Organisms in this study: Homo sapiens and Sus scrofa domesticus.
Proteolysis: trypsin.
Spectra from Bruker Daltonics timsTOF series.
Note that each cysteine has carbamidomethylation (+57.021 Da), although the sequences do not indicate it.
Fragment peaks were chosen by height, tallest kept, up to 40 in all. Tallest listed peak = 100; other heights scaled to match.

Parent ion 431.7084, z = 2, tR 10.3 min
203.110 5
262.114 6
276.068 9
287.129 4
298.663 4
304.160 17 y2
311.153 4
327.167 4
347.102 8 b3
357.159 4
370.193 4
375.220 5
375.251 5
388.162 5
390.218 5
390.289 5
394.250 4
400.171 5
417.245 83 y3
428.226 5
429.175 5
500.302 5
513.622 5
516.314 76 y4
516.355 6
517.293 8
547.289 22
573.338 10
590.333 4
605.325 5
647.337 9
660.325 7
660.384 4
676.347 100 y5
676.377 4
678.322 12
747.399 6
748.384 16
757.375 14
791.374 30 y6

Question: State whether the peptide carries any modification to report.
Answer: No reportable modification.

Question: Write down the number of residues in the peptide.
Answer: 7 residues in total.

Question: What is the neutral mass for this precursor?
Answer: Evaluating 2 × (m/z − 1.00728) gives 861.402 Da.

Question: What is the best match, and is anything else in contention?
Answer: ADCVLER (0.99)

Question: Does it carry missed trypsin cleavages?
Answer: The peptide contains none.

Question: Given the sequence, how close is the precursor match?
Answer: The m/z calculates to 431.7080, so the error is +0.9 ppm.

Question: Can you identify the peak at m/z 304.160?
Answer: m/z 304.160, ion y2, the last 2 residues (ER), charge 1+.